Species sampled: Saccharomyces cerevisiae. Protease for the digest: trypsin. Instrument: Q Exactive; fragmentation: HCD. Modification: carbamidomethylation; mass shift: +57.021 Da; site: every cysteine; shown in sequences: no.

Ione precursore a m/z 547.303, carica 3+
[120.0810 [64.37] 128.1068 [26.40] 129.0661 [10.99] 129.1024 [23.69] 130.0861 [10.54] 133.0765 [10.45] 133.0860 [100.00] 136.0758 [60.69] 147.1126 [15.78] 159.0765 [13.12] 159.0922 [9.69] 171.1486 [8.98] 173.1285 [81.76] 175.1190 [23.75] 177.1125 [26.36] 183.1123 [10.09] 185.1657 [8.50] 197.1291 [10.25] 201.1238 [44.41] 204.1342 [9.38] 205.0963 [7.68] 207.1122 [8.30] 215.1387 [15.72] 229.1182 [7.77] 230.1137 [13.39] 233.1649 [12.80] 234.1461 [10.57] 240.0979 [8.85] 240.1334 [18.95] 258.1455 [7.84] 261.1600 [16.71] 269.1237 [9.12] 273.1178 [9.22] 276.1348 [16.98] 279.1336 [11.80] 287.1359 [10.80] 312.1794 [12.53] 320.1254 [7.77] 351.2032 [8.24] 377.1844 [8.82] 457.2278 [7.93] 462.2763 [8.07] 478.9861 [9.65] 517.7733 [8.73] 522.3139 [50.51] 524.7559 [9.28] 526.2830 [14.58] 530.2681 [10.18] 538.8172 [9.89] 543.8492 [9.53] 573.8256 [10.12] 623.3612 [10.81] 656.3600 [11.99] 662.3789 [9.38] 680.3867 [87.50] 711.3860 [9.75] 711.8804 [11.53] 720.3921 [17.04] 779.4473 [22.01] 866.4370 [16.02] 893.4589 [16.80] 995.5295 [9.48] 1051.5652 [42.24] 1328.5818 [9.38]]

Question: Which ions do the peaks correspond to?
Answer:
mz,ion
680.3867,y6
173.1285,a2
120.0810,F immonium
522.3139,y4
201.1238,b2
1051.5652,y10
175.1190,y1
779.4473,y7
240.1334,b3-H2O
720.3921,y14²⁺
276.1348,int(GAF)
261.1600,int(FL)
526.2830,y10²⁺
230.1137,int(TGA)
159.0765,int(TG)
233.1649,int(FL-CO)
312.1794,y2
656.3600,y12²⁺
711.8804,y14-NH3²⁺
129.0661,int(GA)
623.3612,y5
573.8256,y11-H2O²⁺
183.1123,b2-H2O
711.3860,y14-H2O²⁺
662.3789,y6-H2O
273.1178,int(GTN)
377.1844,int(TGAF)
517.7733,y10-NH3²⁺
258.1455,b3

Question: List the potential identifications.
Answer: VTGAFLGTNVGTPLHR [secure]